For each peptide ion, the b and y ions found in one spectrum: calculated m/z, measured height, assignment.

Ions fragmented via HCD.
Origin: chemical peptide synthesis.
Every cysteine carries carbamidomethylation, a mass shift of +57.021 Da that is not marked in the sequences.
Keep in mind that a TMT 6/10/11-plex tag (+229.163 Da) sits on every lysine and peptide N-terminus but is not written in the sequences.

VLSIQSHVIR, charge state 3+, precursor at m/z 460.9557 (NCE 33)
> 175.1190 = 420 = y1+
> 262.6688 = 230 = y4++
> 288.2030 = 170 = y2+
> 306.1848 = 100 = y5++
> 329.2386 = 130 = b1+
> 387.2714 = 290 = y3+
> 442.3227 = 320 = b2+
> 497.7978 = 50 = b7++
> 524.3303 = 290 = y4+
> 526.8142 = 60 = y9++
> 529.3547 = 999 = b3+
> 611.3624 = 559 = y5+
> 642.4388 = 280 = b4+
> 739.4210 = 230 = y6+
> 770.4974 = 130 = b5+
> 857.5294 = 70 = b6+
> 939.5370 = 50 = y8+

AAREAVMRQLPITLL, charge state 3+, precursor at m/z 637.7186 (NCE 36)
> 132.1019 = 338 = y1+
> 245.1860 = 461 = y2+
> 264.6764 = 154 = b3++
> 301.2073 = 15 = b1+
> 329.1977 = 92 = b4++
> 346.2336 = 46 = y3+
> 364.7163 = 46 = b5++
> 479.7707 = 46 = b7++
> 557.8213 = 215 = b8++
> 621.8506 = 169 = b9++
> 657.3881 = 61 = b4+
> 678.3926 = 215 = b10++
> 726.9189 = 200 = b11++
> 770.4556 = 154 = y13++
> 783.4610 = 477 = b12++
> 833.9849 = 999 = b13++
> 890.5269 = 215 = b14++
> 1254.7603 = 31 = y11+
> 1383.8029 = 31 = y12+

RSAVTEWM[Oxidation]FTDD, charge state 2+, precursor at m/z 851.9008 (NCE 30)
> 249.0717 = 150 = y2+
> 350.1194 = 190 = y3+
> 386.2713 = 70 = b1+
> 437.2532 = 260 = b6++
> 473.3033 = 20 = b2+
> 497.1878 = 140 = y4+
> 530.2928 = 410 = b7++
> 544.3405 = 50 = b3+
> 603.8105 = 999 = b8++
> 643.4089 = 170 = b4+
> 644.2232 = 50 = y5+
> 677.3448 = 340 = b9++
> 727.8686 = 250 = b10++
> 744.4565 = 40 = b5+
> 785.3821 = 689 = b11++
> 830.3026 = 30 = y6+
> 873.4991 = 440 = b6+
> 1059.5785 = 180 = b7+
> 1206.6139 = 110 = b8+
> 1353.6823 = 30 = b9+

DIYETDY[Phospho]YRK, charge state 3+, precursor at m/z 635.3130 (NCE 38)
> 266.6920 = 50 = y2++
> 345.1971 = 549 = b1+
> 348.2237 = 30 = y3++
> 376.2757 = 470 = y1+
> 458.2812 = 380 = b2+
> 469.7386 = 999 = y4++
> 527.2520 = 90 = y5++
> 577.7759 = 390 = y6++
> 621.3445 = 350 = b3+
> 723.8289 = 210 = y8++
> 750.3871 = 300 = b4+
> 764.8315 = 100 = b9++
> 780.3708 = 370 = y9++
> 851.4348 = 60 = b5+
> 966.4617 = 390 = b6+
> 1209.4915 = 40 = b7+

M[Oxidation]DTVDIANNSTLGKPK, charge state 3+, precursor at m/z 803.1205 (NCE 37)
> 376.2757 = 120 = y1+
> 377.2056 = 40 = b1+
> 415.7968 = 60 = y3++
> 444.3076 = 140 = y4++
> 473.3285 = 999 = y2+
> 492.2325 = 50 = b2+
> 500.8496 = 110 = y5++
> 551.3734 = 110 = y6++
> 593.2802 = 50 = b3+
> 594.8895 = 130 = y7++
> 651.9109 = 70 = y8++
> 692.3486 = 40 = b4+
> 708.9324 = 100 = y9++
> 800.9930 = 130 = y11++
> 807.3756 = 280 = b5+
> 858.5065 = 60 = y12++
> 887.6078 = 320 = y4+
> 908.0406 = 100 = y13++
> 920.4597 = 100 = b6+
> 958.5645 = 70 = y14++
> 968.0165 = 30 = b14++
> 991.4968 = 80 = b7+
> 1000.6919 = 170 = y5+
> 1016.0779 = 50 = y15++
> 1101.7396 = 100 = y6+
> 1105.5397 = 30 = b8+
> 1188.7716 = 80 = y7+
> 1302.8146 = 40 = y8+
> 1416.8575 = 50 = y9+
> 1487.8947 = 50 = y10+

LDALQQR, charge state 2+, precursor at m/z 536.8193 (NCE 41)
> 175.1190 = 709 = y1+
> 303.1775 = 100 = y2+
> 308.1823 = 50 = y5++
> 343.2543 = 170 = b1+
> 431.2361 = 60 = y3+
> 458.2812 = 779 = b2+
> 529.3184 = 999 = b3+
> 544.3202 = 60 = y4+
> 615.3573 = 809 = y5+
> 642.4024 = 500 = b4+
> 730.3842 = 190 = y6+
> 770.4610 = 200 = b5+

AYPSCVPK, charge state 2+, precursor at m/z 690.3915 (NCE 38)
> 301.2073 = 729 = b1+
> 376.2757 = 90 = y1+
> 458.7598 = 10 = y6++
> 464.2707 = 480 = b2+
> 473.3285 = 999 = y2+
> 540.2915 = 10 = y7++
> 572.3969 = 60 = y3+
> 648.3555 = 30 = b4+
> 732.4276 = 30 = y4+
> 808.3861 = 100 = b5+
> 819.4596 = 30 = y5+
> 907.4545 = 60 = b6+
> 916.5123 = 160 = y6+
> 1079.5757 = 30 = y7+

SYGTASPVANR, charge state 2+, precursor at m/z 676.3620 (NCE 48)
> 175.1190 = 999 = y1+
> 289.1619 = 160 = y2+
> 317.2022 = 689 = b1+
> 360.1990 = 180 = y3+
> 459.2674 = 50 = y4+
> 480.2656 = 250 = b2+
> 537.2870 = 390 = b3+
> 556.3202 = 280 = y5+
> 638.3347 = 679 = b4+
> 643.3522 = 110 = y6+
> 709.3718 = 599 = b5+
> 714.3893 = 90 = y7+
> 796.4039 = 609 = b6+
> 872.4584 = 150 = y9+
> 992.5250 = 40 = b8+
> 1035.5217 = 80 = y10+

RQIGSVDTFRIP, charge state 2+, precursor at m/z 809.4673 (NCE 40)
> 116.0706 = 270 = y1+
> 229.1547 = 130 = y2+
> 385.2558 = 70 = y3+
> 386.2713 = 320 = b1+
> 493.2850 = 679 = b7++
> 514.3299 = 70 = b2+
> 532.3242 = 60 = y4+
> 543.8089 = 250 = b8++
> 617.3431 = 110 = b9++
> 633.3719 = 999 = y5+
> 695.3936 = 779 = b10++
> 751.9357 = 80 = b11++
> 870.5359 = 80 = b6+
> 934.4993 = 70 = y8+
> 985.5628 = 799 = b7+
> 991.5208 = 160 = y9+
> 1086.6105 = 100 = b8+
> 1104.6047 = 130 = y10+
> 1232.6633 = 150 = y11+
> 1233.6790 = 150 = b9+

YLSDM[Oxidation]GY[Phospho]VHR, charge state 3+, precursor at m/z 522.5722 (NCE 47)
> 156.5926 = 70 = y2++
> 175.1190 = 849 = y1+
> 206.1268 = 30 = y3++
> 312.1779 = 400 = y2+
> 327.6416 = 30 = y4++
> 356.1523 = 30 = y5++
> 393.2336 = 999 = b1+
> 411.2463 = 330 = y3+
> 506.3176 = 350 = b2+
> 593.3496 = 210 = b3+
> 654.2759 = 80 = y4+
> 708.3766 = 380 = b4+
> 711.2974 = 180 = y5+

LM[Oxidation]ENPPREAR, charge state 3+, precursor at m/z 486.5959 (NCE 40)
> 175.1190 = 999 = y1+
> 246.1561 = 460 = y2+
> 314.6799 = 60 = y5++
> 343.2543 = 500 = b1+
> 363.2063 = 579 = y6++
> 375.1987 = 140 = y3+
> 420.2278 = 529 = y7++
> 484.7491 = 140 = y8++
> 490.2897 = 160 = b2+
> 619.3323 = 629 = b3+
> 628.3525 = 90 = y5+
> 725.4053 = 150 = y6+
> 733.3752 = 90 = b4+